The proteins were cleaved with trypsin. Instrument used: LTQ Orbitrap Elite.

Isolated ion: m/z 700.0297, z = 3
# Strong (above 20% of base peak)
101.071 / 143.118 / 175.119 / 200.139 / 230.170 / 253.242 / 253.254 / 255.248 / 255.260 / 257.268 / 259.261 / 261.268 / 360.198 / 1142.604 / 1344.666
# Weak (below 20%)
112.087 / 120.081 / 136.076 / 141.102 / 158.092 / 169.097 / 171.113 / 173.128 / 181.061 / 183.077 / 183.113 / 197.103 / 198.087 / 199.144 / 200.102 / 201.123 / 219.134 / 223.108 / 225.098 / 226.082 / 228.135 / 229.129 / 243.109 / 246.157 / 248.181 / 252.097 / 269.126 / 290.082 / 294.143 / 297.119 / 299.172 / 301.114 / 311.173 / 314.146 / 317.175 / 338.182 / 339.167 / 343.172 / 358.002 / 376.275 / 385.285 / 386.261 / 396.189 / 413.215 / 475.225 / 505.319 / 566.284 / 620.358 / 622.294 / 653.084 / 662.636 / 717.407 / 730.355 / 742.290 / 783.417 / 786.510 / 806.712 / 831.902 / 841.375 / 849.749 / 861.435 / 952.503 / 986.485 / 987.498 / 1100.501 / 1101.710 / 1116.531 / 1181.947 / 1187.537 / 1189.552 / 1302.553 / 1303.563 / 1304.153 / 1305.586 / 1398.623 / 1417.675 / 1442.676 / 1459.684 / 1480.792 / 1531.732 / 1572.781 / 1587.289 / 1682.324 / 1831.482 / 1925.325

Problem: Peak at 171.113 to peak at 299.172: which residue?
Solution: Between the peaks lies a gap of 128.059, matching glutamine (Q), for which the residue mass is 128.059.

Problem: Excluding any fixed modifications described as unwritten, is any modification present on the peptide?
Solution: Yes (a TMT 6/10/11-plex tag on K11).

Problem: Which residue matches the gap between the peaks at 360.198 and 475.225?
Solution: A residue mass of 115.027, that of aspartate (D), matches the observed gap of 115.027.

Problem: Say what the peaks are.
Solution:
175.119	y1
246.157	y2
360.198	y3
475.225	y4
622.294	y5
1142.604	y7
1344.666	y9
1459.684	y10
730.355	y10^2
1572.781	y11
171.113	b2
299.172	b3
413.215	b4
158.092	y1-NH3
229.129	y2-NH3
343.172	y3-NH3
1442.676	y10-NH3
396.189	b4-NH3
861.435	b13-NH3^2
143.118	a2
301.114	int. DNA
314.146	int. AQN
620.358	int. K(tmt)FD
783.417	int. DYK(tmt)F
101.071	immonium Q
112.087	immonium R-NH3
120.081	immonium F
136.076	immonium Y
230.170	cleaved tag

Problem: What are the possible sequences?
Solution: VAQNILDSDYK(tmt)FDNAR
ID confidence: secure, 99%

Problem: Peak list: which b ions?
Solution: b2, b3 and b4.

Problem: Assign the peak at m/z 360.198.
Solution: The peak at m/z 360.198 comes from y3, that is, the last 3 residues (NAR), charge 1+.

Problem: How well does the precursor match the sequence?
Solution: The error is -1.0 ppm relative to the theoretical m/z of 700.0304.

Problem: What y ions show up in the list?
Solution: y1, y2, y3, y4, y5, y7, y9, y10 and y11.